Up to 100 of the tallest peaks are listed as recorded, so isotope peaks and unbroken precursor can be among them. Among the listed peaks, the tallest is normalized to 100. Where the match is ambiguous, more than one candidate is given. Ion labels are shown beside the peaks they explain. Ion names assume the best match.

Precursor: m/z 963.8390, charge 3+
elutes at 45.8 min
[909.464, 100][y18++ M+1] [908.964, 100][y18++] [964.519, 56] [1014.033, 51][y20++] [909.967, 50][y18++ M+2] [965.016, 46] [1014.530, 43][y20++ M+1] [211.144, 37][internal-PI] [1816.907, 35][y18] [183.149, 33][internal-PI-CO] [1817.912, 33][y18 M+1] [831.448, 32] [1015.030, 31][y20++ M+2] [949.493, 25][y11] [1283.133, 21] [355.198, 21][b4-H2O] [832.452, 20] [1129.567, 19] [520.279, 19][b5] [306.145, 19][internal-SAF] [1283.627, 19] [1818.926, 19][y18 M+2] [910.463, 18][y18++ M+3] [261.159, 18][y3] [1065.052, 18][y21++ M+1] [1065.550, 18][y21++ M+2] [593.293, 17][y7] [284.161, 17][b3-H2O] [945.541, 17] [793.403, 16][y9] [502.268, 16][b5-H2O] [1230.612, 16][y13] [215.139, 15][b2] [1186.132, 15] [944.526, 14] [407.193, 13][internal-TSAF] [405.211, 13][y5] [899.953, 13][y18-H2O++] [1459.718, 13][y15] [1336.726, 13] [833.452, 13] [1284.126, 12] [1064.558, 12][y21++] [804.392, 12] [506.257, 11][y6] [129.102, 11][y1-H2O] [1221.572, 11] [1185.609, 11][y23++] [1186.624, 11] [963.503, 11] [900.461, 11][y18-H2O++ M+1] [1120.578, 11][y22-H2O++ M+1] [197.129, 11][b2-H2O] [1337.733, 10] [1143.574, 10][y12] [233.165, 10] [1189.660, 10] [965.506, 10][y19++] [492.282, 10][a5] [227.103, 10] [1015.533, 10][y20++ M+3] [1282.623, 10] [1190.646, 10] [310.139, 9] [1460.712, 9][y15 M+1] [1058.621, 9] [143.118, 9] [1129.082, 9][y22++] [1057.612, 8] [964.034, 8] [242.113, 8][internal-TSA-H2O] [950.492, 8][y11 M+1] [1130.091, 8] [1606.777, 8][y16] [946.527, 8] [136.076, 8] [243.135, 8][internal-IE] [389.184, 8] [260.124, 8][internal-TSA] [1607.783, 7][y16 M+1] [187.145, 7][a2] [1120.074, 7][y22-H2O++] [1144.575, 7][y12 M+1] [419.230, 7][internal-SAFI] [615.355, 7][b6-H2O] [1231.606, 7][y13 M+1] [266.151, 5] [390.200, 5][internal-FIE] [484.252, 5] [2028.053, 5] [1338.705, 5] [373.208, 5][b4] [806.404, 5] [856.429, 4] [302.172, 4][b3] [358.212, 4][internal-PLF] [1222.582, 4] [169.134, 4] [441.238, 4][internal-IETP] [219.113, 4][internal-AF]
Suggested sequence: LTSAFIETPIPLFTQSH(cam)GVSLSTGSGGK
Probability: 75%
Lower-ranked matches: nothing close
Observed mass: 2888.495 Da

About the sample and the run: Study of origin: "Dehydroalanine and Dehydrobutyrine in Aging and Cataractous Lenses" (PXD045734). Source species: Homo sapiens. Digestion was done with trypsin. Fragment spectra were generated by HCD and measured on Q Exactive.